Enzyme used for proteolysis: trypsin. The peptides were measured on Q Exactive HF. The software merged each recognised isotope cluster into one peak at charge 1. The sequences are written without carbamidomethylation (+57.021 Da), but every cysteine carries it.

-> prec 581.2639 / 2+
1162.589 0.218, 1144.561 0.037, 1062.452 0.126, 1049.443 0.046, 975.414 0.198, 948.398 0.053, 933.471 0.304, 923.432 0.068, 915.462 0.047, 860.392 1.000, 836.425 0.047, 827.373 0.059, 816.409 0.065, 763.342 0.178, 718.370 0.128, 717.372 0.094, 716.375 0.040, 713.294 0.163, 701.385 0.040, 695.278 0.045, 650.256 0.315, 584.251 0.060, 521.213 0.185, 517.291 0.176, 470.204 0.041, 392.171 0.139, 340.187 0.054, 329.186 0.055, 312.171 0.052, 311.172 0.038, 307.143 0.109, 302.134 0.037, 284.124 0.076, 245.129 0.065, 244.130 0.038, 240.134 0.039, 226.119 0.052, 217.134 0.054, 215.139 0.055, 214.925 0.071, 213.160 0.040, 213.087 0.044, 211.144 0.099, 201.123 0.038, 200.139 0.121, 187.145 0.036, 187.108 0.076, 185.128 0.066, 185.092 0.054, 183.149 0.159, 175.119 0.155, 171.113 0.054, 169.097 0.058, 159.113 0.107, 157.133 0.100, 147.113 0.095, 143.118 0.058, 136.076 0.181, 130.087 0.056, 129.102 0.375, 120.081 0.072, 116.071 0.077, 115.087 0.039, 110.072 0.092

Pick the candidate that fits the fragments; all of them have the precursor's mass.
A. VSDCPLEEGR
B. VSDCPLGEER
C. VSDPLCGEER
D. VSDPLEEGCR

It is D, VSDPLEEGCR.

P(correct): 0.99
Labelled peaks: y1 (175.119); y3 (392.171); y4 (521.213); y5 (650.256); y6 (763.342); y7 (860.392); y8 (975.414); y9 (1062.452); b2 (187.108); b3 (302.134); b8 (827.373); b2-H2O (169.097); b3-H2O (284.124); a2 (159.113); int(PLE) (340.187)